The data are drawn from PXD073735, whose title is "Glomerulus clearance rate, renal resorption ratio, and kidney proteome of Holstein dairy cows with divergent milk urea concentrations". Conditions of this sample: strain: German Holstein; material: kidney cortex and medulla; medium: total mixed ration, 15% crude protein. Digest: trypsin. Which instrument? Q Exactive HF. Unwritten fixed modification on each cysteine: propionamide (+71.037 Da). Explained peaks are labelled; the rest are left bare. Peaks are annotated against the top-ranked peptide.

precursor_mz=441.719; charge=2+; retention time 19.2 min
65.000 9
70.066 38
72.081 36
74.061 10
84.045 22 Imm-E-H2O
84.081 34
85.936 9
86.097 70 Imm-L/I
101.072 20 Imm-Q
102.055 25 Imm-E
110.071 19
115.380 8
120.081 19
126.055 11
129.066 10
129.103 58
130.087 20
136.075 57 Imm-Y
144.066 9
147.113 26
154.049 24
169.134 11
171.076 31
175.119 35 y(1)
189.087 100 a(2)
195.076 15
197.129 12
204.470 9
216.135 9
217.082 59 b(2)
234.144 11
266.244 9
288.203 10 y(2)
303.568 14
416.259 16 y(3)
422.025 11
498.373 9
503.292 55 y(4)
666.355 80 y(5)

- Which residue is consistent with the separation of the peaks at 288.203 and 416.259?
  Delta = 128.056; match: glutamine (Q) (residue mass 128.059).

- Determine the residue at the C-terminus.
  That is arginine (R).

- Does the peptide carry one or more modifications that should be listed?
  No reportable modification.

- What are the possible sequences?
    SEYSQLR (prob. 0.99)

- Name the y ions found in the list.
  y1, y2, y3, y4 and y5.